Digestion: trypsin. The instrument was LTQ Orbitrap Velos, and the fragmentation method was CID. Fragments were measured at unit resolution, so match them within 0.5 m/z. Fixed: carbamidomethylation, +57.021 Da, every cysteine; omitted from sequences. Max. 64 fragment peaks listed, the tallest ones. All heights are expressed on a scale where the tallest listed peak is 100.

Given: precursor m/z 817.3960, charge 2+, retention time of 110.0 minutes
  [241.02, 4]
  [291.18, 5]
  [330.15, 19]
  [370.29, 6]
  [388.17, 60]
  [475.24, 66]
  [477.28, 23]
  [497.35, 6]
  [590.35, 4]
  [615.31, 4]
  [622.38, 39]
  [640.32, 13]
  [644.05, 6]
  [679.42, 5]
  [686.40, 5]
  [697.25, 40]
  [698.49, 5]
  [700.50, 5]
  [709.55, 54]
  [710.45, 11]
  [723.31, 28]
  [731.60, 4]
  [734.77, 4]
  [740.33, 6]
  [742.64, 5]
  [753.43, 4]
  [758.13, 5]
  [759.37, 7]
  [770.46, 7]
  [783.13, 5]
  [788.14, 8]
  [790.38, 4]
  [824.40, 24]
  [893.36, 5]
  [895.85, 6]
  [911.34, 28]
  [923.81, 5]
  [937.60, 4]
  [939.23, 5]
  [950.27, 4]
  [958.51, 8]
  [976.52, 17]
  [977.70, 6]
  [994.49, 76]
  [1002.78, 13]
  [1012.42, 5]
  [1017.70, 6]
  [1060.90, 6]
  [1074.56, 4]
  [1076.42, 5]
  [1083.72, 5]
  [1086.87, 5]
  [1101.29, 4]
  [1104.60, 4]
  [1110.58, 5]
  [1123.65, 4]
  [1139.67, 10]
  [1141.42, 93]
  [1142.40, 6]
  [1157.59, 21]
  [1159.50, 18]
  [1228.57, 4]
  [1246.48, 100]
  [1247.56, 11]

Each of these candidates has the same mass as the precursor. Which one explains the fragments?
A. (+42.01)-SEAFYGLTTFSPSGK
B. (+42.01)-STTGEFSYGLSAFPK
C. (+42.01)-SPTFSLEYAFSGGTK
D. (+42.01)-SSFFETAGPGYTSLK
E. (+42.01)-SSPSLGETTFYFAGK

Choice A, (+42.01)-SEAFYGLTTFSPSGK.

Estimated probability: 99%
Interpreted peaks:
m/z 291.18: y3
m/z 388.17: y4
m/z 475.24: y5
m/z 622.38: y6
m/z 723.31: y7
m/z 824.40: y8
m/z 937.60: y9
m/z 994.49: y10
m/z 1157.59: y11
m/z 330.15: b3
m/z 477.28: b4
m/z 640.32: b5
m/z 697.25: b6
m/z 911.34: b8
m/z 1012.42: b9
m/z 1159.50: b10
m/z 1246.48: b11
m/z 370.29: y4-18
m/z 976.52: y10-18
m/z 241.02: b2-18
m/z 893.36: b8-18
m/z 1141.42: b10-18
m/z 1228.57: b11-18
m/z 977.70: y10-18 isotope
m/z 1142.40: b10-18 isotope
m/z 1247.56: b11 isotope